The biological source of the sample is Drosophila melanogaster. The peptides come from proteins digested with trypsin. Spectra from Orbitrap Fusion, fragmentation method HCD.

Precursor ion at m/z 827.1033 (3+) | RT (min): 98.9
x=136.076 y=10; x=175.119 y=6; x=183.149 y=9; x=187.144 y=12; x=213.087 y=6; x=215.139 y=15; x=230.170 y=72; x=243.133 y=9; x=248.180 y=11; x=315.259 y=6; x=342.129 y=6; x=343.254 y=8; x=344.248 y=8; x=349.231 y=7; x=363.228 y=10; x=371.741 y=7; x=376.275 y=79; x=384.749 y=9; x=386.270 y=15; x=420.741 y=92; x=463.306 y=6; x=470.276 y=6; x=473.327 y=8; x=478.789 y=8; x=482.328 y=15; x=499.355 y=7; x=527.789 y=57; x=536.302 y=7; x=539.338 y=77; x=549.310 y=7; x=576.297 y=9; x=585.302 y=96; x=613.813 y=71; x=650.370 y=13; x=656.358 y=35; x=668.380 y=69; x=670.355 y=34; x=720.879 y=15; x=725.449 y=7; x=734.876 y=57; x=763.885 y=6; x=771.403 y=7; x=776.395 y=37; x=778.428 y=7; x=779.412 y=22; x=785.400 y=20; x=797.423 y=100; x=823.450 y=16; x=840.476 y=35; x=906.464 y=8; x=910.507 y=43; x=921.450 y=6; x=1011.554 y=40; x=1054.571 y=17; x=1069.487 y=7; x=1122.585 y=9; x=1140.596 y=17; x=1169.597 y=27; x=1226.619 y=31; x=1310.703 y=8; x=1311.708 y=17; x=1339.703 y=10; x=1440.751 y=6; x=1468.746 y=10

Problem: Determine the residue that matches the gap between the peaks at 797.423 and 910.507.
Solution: Taking the difference yields 113.084, in agreement with leucine or isoleucine (L/I), residue mass 113.084.

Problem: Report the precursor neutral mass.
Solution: 2478.288 Da, the result of (m/z minus 1.00728) times 3.

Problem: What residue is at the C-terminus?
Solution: Lysine, i.e. K.

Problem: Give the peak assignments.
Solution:
y1 +K(tmt)	376.275
y2 +Y	539.338
y3 +E	668.380
y4 +E	797.423
y5 +L	910.507
y6 +T	1011.554
y7 +E	1140.596
y9 +GL	1310.703
b1 +(tmt)-R	386.270
b2 +L	499.355
b4 +PE	725.449
b4²⁺	363.228
b5 +D	840.476
b5²⁺	420.741
b6²⁺ +V	470.276
b7 +D	1054.571
b7²⁺	527.789
b8 +D	1169.597
b8²⁺	585.302
b9 +G	1226.619
b9²⁺	613.813
b10 +L	1339.703
b10²⁺	670.355
b11 +E	1468.746
b11²⁺	734.876
b12²⁺ +T	785.400
b14²⁺ +LE	906.464
y3-H2O	650.370
y4-H2O	779.412
y7-H2O	1122.585
b2-NH3	482.328
b5-NH3	823.450
b8-H2O²⁺	576.297
b12-H2O²⁺	776.395
a10	1311.708
a11	1440.751
TL-CO internal	187.144
TL internal	215.139
LE internal	243.133
PED internal	342.129
Y immonium	136.076
whole tag	230.170

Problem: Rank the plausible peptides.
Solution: {"(tmt)-RLPEDVDDGLETLEEYK(tmt)": "near certain, 99%"}

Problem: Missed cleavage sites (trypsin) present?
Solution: 1 altogether: after R1.